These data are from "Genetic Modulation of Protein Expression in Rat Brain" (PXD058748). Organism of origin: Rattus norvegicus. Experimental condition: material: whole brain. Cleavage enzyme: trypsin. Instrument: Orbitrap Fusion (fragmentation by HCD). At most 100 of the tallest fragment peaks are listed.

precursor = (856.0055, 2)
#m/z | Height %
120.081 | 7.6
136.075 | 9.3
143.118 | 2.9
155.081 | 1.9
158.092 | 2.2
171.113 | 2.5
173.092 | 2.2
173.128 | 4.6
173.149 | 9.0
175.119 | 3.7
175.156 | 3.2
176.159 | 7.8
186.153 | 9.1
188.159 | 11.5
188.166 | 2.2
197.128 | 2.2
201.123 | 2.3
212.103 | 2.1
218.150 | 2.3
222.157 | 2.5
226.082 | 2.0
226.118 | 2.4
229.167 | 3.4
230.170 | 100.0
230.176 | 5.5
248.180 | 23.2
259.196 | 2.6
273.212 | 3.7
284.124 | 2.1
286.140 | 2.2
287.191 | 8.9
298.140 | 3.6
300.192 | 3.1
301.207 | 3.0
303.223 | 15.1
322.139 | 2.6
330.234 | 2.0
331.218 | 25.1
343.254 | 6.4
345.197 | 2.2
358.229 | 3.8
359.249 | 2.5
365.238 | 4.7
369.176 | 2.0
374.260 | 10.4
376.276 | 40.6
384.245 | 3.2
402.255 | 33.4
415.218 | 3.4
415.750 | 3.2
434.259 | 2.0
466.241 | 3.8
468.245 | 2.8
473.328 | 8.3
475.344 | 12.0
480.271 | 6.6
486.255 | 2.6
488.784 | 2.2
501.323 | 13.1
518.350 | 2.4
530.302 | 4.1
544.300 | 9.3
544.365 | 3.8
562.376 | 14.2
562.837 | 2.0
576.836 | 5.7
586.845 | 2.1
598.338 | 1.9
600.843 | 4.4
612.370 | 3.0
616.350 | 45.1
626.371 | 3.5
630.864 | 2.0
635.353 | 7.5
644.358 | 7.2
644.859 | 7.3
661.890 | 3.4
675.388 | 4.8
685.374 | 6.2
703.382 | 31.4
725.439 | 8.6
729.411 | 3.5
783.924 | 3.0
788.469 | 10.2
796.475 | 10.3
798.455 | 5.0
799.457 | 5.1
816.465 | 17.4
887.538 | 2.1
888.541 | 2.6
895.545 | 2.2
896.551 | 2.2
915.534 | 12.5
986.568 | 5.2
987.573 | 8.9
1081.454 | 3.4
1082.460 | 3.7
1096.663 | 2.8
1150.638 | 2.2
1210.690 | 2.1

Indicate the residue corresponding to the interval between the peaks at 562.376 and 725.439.
Between the peaks lies a gap of 163.063, matching tyrosine (Y), for which the residue mass is 163.063.

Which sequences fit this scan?
[TMT6plex]-TAVDSLVAYSVK[TMT6plex]
Confidence: high, 99%
Other possibilities: n/a

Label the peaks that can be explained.
- y1, 376.276
- y2, 475.344
- y3, 562.376
- y4, 725.439
- y5, 796.475
- y6, 895.545
- y9, 1210.690
- b1, 331.218
- b2, 402.255
- b3, 501.323
- b4, 616.350
- b5, 703.382
- b6, 816.465
- b7, 915.534
- b8, 986.568
- y1-NH3, 359.249
- y3-H2O, 544.365
- b2-H2O, 384.245
- b4-H2O, 598.338
- b5-H2O, 685.374
- b6-H2O, 798.455
- a1, 303.223
- a2, 374.260
- a3, 473.328
- a5, 675.388
- a6, 788.469
- a7, 887.538
- internal AV-CO, 143.118
- internal AV, 171.113
- internal SL-CO, 173.128
- internal SL, 201.123
- internal AVD, 286.140
- internal SLV, 300.192
- internal AYS, 322.139
- internal VDSL, 415.218
- immonium Y, 136.075
- intact tag, 230.170
- b6-H2O 13C, 799.457
- y6 13C, 896.551

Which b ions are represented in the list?
b1, b2, b3, b4, b5, b6, b7 and b8.

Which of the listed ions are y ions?
y1, y2, y3, y4, y5, y6 and y9.